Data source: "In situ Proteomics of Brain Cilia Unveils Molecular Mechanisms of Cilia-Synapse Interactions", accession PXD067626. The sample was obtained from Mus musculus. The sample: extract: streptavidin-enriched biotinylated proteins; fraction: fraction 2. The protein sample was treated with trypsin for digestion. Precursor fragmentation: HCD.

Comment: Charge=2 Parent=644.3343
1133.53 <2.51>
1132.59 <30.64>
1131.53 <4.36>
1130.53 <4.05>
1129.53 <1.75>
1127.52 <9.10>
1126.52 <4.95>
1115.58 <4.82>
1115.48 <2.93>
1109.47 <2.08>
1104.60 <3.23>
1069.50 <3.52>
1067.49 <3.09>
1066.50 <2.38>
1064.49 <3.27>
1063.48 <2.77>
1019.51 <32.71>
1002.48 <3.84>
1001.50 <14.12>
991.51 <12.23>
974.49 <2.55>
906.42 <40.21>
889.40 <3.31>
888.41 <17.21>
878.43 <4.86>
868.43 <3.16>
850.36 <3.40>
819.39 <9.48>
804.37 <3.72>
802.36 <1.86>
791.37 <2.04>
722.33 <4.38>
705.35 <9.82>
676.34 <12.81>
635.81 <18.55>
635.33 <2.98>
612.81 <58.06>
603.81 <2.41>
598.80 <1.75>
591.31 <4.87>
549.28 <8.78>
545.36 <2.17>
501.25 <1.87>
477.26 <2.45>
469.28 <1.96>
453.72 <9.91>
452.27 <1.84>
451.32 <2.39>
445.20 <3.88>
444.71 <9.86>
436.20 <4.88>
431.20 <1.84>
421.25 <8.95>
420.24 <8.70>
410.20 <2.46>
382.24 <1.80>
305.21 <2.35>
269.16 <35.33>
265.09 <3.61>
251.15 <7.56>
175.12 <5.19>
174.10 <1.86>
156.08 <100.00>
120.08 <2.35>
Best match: (tmtpro)-DGNNNSILH (very strong)
Mods: a TMTpro tag on the N-terminus
Precursor mass error: +0.1 ppm
Matched intensity: 60%
Backbone bonds with an ion: 8 of 8
Species: Mus musculus
Observed mass: 1286.654 Da
Cleavage: one end was not made by the enzyme
Order taken from the database: none
Ion assignments: {"y1": 156.08, "y2": 269.16, "y3": 382.24, "y4": 469.28, "y8": 868.43, "b1": 420.24, "b2": 477.26, "b3": 591.31, "b4": 705.35, "b5": 819.39, "b6": 906.42, "b7": 1019.51, "b8": 1132.59, "y2-H2O": 251.15, "b5-NH3": 802.36, "b6-H2O": 888.41, "b6-NH3": 889.40, "b7-H2O": 1001.50, "b7-NH3": 1002.48, "a6": 878.43, "a7": 991.51, "a8": 1104.60, "prec-H2O 2+": 635.33, "whole tag": 305.21}